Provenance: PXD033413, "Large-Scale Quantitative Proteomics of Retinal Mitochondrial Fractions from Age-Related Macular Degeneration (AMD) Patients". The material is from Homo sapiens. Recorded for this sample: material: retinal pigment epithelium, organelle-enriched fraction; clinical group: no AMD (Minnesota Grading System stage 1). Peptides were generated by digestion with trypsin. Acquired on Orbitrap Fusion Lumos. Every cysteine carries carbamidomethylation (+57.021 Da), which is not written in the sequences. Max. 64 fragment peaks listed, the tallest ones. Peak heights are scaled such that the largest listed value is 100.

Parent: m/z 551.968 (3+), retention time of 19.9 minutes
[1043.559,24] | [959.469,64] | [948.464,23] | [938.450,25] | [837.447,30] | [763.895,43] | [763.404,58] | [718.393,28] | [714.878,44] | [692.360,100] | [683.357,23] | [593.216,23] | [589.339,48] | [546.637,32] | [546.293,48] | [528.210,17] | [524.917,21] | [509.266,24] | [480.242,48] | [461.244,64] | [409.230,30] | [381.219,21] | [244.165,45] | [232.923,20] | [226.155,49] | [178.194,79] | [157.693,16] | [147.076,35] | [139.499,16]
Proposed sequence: KPKQEPEVEKASQR
ID confidence: 99%
Mods: none; Formula: C70H120N22O24; Calculated monoisotopic mass: 1652.8846 Da; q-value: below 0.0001; From protein: Organic anion transporter 3 (SLC22A8, Q8TCC7); Location: 516-529; Precursor neutral mass: 1652.882 Da; Order not fixed by the main ion series: K3-E5, P6-E7, A11-R14
Annotation:
- 226.155: b2
- 409.230: y7++
- 461.244: y4
- 546.293: precursor-NH3+++
- 589.339: y5
- 714.878: y12++
- 718.393: y6
- 763.404: y13++
- 837.447: b7
- 1043.559: y9